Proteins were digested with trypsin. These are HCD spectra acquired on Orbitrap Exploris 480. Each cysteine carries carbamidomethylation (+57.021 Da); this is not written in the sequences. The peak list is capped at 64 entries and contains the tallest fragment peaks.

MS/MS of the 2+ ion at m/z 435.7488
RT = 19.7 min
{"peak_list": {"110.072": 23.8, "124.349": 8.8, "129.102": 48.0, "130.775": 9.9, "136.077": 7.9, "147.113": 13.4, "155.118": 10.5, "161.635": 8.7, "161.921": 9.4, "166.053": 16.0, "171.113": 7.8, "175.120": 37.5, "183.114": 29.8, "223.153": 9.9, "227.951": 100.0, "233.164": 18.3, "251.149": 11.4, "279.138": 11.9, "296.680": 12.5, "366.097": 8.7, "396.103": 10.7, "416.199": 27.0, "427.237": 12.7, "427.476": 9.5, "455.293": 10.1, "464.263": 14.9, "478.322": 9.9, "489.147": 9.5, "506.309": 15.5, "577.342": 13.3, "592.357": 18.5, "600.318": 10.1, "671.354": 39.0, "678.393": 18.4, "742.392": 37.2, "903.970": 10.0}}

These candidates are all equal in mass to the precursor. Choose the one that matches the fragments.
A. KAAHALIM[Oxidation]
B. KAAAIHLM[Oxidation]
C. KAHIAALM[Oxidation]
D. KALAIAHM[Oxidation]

The answer is KAAAIHLM[Oxidation], option B.

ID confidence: firm
Fragment ions: 671.354: y6, 742.392: y7, 183.114: b2-NH3, 416.199: y3, 110.072: H immonium, 592.357: b6, 678.393: y7-CH4SO, 166.053: y1, 427.237: prec-NH3++, 296.680: b6++, 279.138: y2, 455.293: b5, 600.318: y5